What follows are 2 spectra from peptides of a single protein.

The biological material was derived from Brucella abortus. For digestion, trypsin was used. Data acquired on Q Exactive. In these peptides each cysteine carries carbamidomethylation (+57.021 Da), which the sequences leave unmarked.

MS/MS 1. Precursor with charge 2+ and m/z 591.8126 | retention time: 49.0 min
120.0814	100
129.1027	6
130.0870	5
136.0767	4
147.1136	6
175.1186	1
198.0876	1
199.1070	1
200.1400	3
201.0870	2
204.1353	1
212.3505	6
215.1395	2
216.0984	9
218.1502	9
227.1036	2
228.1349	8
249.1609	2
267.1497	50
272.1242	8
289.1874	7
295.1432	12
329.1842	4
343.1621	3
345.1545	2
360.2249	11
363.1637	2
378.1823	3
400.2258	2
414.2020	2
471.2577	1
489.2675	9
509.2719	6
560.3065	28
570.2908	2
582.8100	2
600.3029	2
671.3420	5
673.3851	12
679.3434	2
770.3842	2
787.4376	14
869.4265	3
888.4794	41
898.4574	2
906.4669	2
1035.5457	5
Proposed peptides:
  FFTNIAEAAAK (0.99)
Peak identities:
- imm(F), 120.0814
- y1-H2O, 129.1027
- y1-NH3, 130.0870
- y1, 147.1136
- int. TN-H2O, 198.0876
- y2-H2O, 200.1400
- int. AE, 201.0870
- int. TN, 216.0984
- y2, 218.1502
- int. NI, 228.1349
- a2, 267.1497
- int. AEA, 272.1242
- y3, 289.1874
- b2, 295.1432
- int. TNI, 329.1842
- int. AEAA, 343.1621
- int. FTN-H2O, 345.1545
- y4, 360.2249
- int. FTN, 363.1637
- b3-H2O, 378.1823
- y5-H2O, 471.2577
- y5, 489.2675
- y10-H2O++, 509.2719
- y6, 560.3065
- parent-H2O++, 582.8100
- y7, 673.3851
- y8, 787.4376
- y9, 888.4794
- y10, 1035.5457

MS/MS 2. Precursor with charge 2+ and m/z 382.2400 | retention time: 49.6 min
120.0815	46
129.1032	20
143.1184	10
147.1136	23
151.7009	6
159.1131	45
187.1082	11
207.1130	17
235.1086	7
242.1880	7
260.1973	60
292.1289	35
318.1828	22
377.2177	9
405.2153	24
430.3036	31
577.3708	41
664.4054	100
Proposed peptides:
  VSFGILK (0.99)
Peak identities:
- imm(F), 120.0815
- y1-H2O, 129.1032
- y1, 147.1136
- a2, 159.1131
- b2, 187.1082
- int. SF-CO, 207.1130
- int. SF, 235.1086
- y2-H2O, 242.1880
- y2, 260.1973
- int. SFG, 292.1289
- int. FGI, 318.1828
- int. SFGI, 405.2153
- y4, 430.3036
- y5, 577.3708
- y6, 664.4054

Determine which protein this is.
Carbon monoxide dehydrogenase (BruAb1_0310, Q57F74).

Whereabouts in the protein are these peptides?
VSFGILK (50-56), FFTNIAEAAAK (136-146).

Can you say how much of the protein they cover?
18 of the 150 residues, or 12%.